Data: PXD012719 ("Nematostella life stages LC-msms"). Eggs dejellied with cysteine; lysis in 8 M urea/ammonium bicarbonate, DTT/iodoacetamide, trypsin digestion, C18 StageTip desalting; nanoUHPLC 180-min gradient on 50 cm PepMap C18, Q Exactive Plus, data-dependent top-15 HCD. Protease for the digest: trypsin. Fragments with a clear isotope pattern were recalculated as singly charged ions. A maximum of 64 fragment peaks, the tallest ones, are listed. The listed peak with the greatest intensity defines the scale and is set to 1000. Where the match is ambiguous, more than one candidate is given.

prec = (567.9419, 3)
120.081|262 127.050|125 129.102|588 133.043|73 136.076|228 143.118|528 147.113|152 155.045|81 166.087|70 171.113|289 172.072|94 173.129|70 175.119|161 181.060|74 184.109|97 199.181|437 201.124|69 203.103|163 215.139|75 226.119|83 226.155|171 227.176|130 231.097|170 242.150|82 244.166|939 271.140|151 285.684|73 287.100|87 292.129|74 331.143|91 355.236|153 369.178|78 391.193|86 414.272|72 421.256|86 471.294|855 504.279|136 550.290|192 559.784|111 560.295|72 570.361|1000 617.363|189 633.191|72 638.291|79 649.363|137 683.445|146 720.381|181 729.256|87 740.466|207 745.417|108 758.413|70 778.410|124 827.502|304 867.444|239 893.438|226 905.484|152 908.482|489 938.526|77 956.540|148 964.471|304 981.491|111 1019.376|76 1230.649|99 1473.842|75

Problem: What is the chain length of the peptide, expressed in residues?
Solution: It has 17 residues.

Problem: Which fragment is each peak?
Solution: y1 at 147.11 | y2 at 244.17 | y4 at 414.27 | y5 at 471.29 | y6 at 570.36 | y6^2 at 285.68 | y7 at 683.45 | y8 at 740.47 | y9 at 827.50 | y10 at 956.54 | b2 at 172.07 | b3 at 287.10 | b6 at 633.19 | b10 at 1019.38 | y1-H2O at 129.10 | y2-H2O at 226.16 | y10-H2O at 938.53 | b2-NH3 at 155.05 | b7-NH3 at 729.26 | C[Carbamidomethyl]GI internal at 331.14 | C(cam) immonium at 133.04

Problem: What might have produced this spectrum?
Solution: GNDEC[Carbamidomethyl]GIESGIVGGLPK - near certain, 99%

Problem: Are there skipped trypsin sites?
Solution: No site was missed.

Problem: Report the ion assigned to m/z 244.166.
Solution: Peak at m/z 244.166, assigned y2: the last 2 residues (PK), charge 1+.

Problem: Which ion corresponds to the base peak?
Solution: Peak at m/z 570.361, assigned y6: the last 6 residues (VGGLPK), charge 1+.